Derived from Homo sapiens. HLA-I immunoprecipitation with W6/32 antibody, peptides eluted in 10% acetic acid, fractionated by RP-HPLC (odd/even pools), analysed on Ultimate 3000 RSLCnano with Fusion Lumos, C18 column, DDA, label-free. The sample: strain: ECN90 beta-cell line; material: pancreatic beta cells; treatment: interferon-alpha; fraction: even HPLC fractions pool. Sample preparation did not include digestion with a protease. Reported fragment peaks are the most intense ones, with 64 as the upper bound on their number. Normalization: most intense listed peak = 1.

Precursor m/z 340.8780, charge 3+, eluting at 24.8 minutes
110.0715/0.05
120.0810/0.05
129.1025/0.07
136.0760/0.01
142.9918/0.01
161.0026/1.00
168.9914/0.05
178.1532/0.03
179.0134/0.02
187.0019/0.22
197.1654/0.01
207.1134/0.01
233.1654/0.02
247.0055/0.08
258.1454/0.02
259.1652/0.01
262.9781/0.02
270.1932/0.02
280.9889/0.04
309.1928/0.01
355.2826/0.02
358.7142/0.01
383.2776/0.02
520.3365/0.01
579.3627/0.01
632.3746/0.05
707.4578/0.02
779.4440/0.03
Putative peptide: KLFSRAVVT
Posterior probability: 55%
Could also be: KIFVSGKSGV-[Amidated] (25%); something unlisted (20%)
Measured neutral mass: 1019.612 Da
Peaks accounted for, taking the likeliest candidate: 120.0810 is F immonium, 632.3746 is y6+, 779.4440 is y7+
Further peaks fit a co-eluting peptide: RLLHHKRIYK, 4+, precursor 341.72. Ions: 270.1932 is b2+, 383.2776 is b3+, 520.3365 is b4+, 579.3627 is y4+, 707.4578 is y5+